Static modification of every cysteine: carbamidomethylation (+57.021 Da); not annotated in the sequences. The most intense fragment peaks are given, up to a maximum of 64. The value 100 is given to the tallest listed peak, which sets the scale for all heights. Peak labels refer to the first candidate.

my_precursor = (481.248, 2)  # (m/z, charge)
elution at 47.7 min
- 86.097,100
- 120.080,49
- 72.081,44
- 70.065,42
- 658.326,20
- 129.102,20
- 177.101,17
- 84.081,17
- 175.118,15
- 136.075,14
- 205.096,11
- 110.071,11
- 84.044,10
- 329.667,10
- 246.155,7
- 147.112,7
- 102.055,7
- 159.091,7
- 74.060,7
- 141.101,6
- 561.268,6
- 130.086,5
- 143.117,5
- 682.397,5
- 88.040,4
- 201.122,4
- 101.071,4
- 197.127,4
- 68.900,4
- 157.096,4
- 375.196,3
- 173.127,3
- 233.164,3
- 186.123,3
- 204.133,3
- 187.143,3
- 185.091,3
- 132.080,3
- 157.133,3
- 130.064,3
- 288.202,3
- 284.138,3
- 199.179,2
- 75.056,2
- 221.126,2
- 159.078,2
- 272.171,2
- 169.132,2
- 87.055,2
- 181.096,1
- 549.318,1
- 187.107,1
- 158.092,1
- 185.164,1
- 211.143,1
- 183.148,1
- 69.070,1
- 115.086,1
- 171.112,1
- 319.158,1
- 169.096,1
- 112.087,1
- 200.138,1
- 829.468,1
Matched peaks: y1 175.118, y2 246.155, y3 375.196, y4 561.268, y5 658.326, y5++ 329.667, b2 205.096, y1-NH3 158.092, a2 177.101, int VP-CO 169.132, int VP 197.127, int PW 284.138, imm P 70.065, imm V 72.081, imm E-H2O 84.044, imm E 102.055, imm R-NH3 112.087, imm F 120.080, imm W 159.091
Ranked matches:
  GFVPWEAR | very strong
Elemental formula: C46H64N12O11
Calculated mass: 960.4818 Da
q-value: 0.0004
Organism: Phaeodactylum tricornutum
Measured neutral mass: 960.481 Da
Residues the ladder does not order: G1-F2

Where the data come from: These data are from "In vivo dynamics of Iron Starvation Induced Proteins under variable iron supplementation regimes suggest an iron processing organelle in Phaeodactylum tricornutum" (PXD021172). Sampled organism(s): Phaeodactylum tricornutum. Enzyme used for proteolysis: trypsin. Spectra from Q Exactive Plus.